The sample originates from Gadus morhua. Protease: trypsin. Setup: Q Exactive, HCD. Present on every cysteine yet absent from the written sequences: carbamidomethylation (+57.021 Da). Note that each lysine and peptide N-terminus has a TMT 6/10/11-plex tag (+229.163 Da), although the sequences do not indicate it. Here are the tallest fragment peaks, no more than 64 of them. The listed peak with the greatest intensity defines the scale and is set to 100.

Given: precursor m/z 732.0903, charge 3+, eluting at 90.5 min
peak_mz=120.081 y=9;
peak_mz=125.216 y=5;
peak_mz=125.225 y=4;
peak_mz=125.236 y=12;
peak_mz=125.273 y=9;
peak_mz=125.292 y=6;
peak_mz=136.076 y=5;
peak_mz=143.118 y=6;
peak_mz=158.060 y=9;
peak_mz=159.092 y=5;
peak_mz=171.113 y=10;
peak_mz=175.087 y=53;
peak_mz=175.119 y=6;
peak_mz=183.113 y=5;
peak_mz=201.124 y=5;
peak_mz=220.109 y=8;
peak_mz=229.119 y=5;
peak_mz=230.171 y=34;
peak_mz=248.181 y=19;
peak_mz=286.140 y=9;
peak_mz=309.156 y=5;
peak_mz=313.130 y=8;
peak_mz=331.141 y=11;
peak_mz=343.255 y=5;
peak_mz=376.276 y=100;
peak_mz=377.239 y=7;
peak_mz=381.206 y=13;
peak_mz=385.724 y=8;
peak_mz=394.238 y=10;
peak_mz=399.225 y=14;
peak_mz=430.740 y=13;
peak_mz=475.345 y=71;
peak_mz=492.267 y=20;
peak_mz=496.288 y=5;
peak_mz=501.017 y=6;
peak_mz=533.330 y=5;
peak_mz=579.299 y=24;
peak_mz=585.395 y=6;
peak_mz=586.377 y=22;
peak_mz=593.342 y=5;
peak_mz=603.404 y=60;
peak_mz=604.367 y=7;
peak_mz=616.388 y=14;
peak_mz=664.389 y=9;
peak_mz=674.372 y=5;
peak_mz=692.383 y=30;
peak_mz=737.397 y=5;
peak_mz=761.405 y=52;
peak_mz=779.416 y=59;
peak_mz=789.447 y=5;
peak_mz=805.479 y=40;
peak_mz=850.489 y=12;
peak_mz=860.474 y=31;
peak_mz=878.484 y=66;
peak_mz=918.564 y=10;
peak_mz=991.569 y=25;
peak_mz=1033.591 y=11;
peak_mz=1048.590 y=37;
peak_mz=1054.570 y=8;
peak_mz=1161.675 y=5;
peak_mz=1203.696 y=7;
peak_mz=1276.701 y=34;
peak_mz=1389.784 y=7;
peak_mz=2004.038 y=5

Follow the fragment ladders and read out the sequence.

Given a precursor m/z of 732.0903 and a charge of 3+, the neutral mass equals 2193.249 Da.

y-ion ladder, read starting at the C-terminus, from H2O plus a proton (19.018):
y1 376.276: +357.258 = K(+229.16)
y2 475.345: +99.069 = V
y3 603.404: +128.059 = Q
y? 805.479: +202.075 = possibly A + M, or D + S
y? 918.564: +113.085 = L/I
y? 1033.591: +115.027 = D
y? 1203.696: +170.105 = possibly A + V, or G + L/I
The whole peptide (MH+) lies 990.56 above the last y ion, matching an unassigned stretch

b series, read from the N-terminus, beginning at a proton (1.007):
b1 377.239: +376.232 = F with the terminal +229.16
b2 492.267: +115.028 = D
b3 579.299: +87.032 = S
b4 692.383: +113.084 = L/I
b5 779.416: +87.033 = S
b6 878.484: +99.068 = V
b7 991.569: +113.085 = L/I
b8 1048.590: +57.021 = G
b9 1161.675: +113.085 = L/I
b10 1276.701: +115.026 = D
b11 1389.784: +113.083 = L/I

The steps fix FDSLSVLGLDL<202.075>QVK, where a mass stands for residues that they leave open. Read L as L or I.

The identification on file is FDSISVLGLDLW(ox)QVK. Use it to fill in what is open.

W(ox) weighs 202.074, for the gap of 202.075.
Whole peptide: calculated 2193.245 Da, measured 2193.249.

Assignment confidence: very likely
Assigned peaks:
376.276 → y1+
475.345 → y2+
878.484 → b6+
603.404 → y3+
779.416 → b5+
761.405 → b5-H2O+
805.479 → y4+
1048.590 → b8+
230.171 → intact tag
1276.701 → b10+
860.474 → b6-H2O+
692.383 → b4+
991.569 → b7+
579.299 → b3+
586.377 → y3-NH3+
492.267 → b2+
399.225 → internal LGLD
850.489 → a6+
331.141 → internal W(ox)Q
1033.591 → y6+
171.113 → internal LG
918.564 → y5+
120.081 → Imm-F
286.140 → internal GLD
664.389 → a4+
1389.784 → b11+
1203.696 → y8+
377.239 → b1+
143.118 → internal LG-CO
585.395 → y3-H2O+
183.113 → internal SI-H2O
1161.675 → b9+
593.342 → y8-H2O++
229.119 → internal LD
159.092 → Imm-W
674.372 → b4-H2O+
201.124 → internal SI